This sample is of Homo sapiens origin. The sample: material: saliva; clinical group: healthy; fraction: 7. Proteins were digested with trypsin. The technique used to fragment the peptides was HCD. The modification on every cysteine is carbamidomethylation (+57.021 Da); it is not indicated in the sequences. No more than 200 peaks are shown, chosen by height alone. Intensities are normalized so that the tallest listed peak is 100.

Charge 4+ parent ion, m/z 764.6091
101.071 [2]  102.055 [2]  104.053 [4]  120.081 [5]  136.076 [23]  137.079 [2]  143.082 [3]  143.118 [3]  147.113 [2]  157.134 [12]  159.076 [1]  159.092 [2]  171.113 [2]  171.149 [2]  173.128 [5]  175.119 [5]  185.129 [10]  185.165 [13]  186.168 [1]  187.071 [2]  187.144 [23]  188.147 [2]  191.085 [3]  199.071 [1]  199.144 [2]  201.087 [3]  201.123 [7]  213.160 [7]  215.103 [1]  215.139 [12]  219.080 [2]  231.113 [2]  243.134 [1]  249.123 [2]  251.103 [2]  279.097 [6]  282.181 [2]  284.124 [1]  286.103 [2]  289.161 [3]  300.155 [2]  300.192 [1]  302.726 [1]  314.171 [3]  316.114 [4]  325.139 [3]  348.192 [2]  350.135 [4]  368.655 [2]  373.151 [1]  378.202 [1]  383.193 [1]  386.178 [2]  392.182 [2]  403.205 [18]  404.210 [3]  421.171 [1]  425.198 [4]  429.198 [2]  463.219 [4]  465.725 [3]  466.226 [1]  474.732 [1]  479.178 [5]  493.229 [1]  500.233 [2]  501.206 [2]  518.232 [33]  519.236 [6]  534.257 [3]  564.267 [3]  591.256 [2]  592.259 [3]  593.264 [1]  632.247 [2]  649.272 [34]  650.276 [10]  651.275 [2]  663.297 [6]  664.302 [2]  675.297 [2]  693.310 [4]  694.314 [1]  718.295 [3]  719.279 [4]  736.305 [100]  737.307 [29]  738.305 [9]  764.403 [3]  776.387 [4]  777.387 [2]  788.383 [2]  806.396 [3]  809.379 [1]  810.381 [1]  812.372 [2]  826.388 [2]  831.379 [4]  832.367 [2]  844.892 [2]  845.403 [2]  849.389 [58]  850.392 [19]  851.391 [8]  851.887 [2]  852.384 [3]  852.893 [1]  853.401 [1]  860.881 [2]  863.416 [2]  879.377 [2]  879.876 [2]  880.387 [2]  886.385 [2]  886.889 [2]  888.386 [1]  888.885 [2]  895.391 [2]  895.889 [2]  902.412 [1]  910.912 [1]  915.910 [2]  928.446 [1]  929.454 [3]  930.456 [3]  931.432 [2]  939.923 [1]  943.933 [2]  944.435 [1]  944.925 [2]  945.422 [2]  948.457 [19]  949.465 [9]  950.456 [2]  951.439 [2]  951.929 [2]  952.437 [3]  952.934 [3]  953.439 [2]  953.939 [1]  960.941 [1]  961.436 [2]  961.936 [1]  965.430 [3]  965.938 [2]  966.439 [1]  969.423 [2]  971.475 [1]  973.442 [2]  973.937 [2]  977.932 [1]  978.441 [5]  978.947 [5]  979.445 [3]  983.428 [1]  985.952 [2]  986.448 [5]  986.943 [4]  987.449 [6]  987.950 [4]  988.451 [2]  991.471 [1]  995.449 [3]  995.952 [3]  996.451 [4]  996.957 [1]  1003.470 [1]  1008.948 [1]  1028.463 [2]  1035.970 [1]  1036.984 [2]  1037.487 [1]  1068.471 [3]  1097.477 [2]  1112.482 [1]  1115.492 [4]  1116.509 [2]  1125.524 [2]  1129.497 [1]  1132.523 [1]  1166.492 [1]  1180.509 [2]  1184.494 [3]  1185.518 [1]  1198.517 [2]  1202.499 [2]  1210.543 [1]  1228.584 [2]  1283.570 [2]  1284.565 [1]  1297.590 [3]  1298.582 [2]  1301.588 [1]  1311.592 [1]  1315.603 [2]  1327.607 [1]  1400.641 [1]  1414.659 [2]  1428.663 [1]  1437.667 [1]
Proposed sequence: TLYDAELSQMQSHISDTSVVLSMDNNR picked at isotope +1 (tentative, 45%); ALYDAELSQM[Oxidation]QTHISDTSVVLSMDNNR picked at isotope +1 (tentative, 40%); other (speculative, 15%)
Fragment assignments, taking the likeliest candidate: y1 at 175.119, y2 at 289.161, y3 at 403.205, y4 at 518.232, y5 at 649.272, y5++ at 325.139, y6 at 736.305, y6++ at 368.655, y7 at 849.389, y7++ at 425.198, y8 at 948.457, y8++ at 474.732, y13 at 1437.667, b2 at 215.139, b3 at 378.202, b4 at 493.229, b5 at 564.267, b6 at 693.310, b7 at 806.396, b14++ at 809.379, b17++ at 960.941, y3-NH3 at 386.178, y4-NH3 at 501.206, y4-NH3++ at 251.103, y5-NH3 at 632.247, y6-H2O at 718.295, y6-NH3 at 719.279, y7-H2O at 831.379, y7-NH3 at 832.367, y8-NH3 at 931.432, y8-H2O++ at 465.725, y20-NH3++ at 1116.509, b6-H2O at 675.297, b7-H2O at 788.383, b9-H2O at 1003.470, b17-H2O++ at 951.929, b18-H2O++ at 995.449, a2 at 187.144, DA-CO internal at 159.076, VV-CO internal at 171.149, LS-CO internal at 173.128, VL-CO internal at 185.165, DA internal at 187.071, SM-CO internal at 191.085, VV internal at 199.144, AE internal at 201.087, LS internal at 201.123, VL internal at 213.160, SM internal at 219.080, EL internal at 243.134, YD internal at 279.097, VLS-H2O internal at 282.181, VLS internal at 300.192, AEL internal at 314.171, DAE internal at 316.114, YDA internal at 350.135, LYD internal at 392.182, DAEL internal at 429.198, LYDA internal at 463.219, YDAE internal at 479.178, immonium Q at 101.071, immonium E at 102.055, immonium M at 104.053, immonium Y at 136.076, immonium Y 13C at 137.079, VL-CO internal 13C at 186.168, a2 13C at 188.147, y3 13C at 404.210, y8-H2O++ 13C at 466.226, y4 13C at 519.236, y5 13C at 650.276, y5 13C2 at 651.275, b6 13C at 694.314, y6 13C at 737.307, y6 13C2 at 738.305, y7 13C at 850.392, y7 13C2 at 851.391, y8 13C at 949.465, b17-H2O++ 13C at 952.437, b17-H2O++ 13C2 at 952.934, b17-H2O++ 13C3 at 953.439, b17++ 13C at 961.436, b17++ 13C2 at 961.936, b18-H2O++ 13C at 995.952, b18-H2O++ 13C2 at 996.451, b18-H2O++ 13C3 at 996.957